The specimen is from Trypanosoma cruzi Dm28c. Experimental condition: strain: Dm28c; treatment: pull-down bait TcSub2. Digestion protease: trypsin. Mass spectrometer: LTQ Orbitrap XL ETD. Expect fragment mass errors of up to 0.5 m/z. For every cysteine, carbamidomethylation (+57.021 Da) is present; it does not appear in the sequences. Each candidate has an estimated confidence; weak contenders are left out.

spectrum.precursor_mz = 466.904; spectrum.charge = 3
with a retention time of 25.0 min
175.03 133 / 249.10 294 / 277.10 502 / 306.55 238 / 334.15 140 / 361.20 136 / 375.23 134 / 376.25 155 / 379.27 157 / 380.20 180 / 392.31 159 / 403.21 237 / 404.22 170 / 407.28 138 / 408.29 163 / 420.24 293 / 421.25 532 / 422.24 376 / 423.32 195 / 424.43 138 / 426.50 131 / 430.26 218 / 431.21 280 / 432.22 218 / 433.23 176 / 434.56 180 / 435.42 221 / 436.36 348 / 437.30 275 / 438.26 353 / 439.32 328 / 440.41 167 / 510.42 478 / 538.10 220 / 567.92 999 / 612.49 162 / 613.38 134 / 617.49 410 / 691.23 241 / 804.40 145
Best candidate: (+27.99)-HVDGGGVHPPSRR (85%) or other (15%)
Calculated monoisotopic mass: 1397.6912 Da | Explained intensity: 25% | Bonds covered: 6 of 12 | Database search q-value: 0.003 | Stretches of unproven order: G4-V7, P9-R12
Peak labels: 567.92 y11++, 510.42 y10++, 617.49 y12++, 380.20 b3+, 612.49 y5+, 375.23 y6++, 175.03 y1+